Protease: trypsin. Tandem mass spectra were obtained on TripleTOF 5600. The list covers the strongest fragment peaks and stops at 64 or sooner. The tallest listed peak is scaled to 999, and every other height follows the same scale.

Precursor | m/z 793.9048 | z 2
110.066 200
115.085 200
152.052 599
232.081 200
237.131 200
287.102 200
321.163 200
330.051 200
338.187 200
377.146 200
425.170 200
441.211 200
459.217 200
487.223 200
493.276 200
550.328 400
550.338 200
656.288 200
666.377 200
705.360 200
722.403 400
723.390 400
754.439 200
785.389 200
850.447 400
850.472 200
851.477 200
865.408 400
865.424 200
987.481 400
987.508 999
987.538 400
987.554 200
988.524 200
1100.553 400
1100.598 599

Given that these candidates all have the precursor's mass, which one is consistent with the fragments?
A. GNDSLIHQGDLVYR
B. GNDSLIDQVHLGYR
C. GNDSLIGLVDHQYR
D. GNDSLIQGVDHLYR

Pick A, GNDSLIHQGDLVYR. b and y ions matched to peaks: 8 for A, 5 for B, 5 for C and 6 for D.

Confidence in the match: 0.99
Peak labels: {"987.508": "y8", "1100.598": "y9", "722.403": "y6", "850.447": "y7", "287.102": "b3", "321.163": "y2-NH3", "338.187": "y2", "487.223": "b5", "550.338": "y4", "705.360": "y6-NH3", "785.389": "parent-NH3²⁺", "865.424": "b8"}